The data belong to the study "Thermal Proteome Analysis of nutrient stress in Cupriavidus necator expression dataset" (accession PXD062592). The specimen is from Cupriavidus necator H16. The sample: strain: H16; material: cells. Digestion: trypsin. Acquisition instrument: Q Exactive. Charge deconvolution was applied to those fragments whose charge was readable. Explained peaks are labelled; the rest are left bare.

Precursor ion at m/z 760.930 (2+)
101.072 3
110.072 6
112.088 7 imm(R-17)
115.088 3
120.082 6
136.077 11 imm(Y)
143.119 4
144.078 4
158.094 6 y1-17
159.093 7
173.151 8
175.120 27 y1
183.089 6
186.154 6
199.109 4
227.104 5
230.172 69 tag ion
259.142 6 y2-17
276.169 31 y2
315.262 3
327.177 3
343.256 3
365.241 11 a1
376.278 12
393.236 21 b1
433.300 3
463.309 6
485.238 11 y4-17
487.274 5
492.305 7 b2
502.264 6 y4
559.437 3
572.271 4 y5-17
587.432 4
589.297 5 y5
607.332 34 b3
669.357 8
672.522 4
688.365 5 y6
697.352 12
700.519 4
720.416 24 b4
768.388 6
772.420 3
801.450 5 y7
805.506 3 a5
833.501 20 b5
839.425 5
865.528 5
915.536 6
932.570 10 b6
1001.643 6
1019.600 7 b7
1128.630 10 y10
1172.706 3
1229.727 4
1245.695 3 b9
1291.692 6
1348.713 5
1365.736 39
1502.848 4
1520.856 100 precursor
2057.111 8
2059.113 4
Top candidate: [TMT6plex]-YVDLIVSPETR (99%)
Elemental formula: C66[13C]4H114N15[15N]O21 | Monoisotopic mass: 1519.8449 Da | Backbone bonds with an ion: 9 of 10 | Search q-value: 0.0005 | Protein match: Lysine--tRNA ligase (lysS, Q0KCG3) | Position in protein: 176-186 | Neutral mass: 1519.845 Da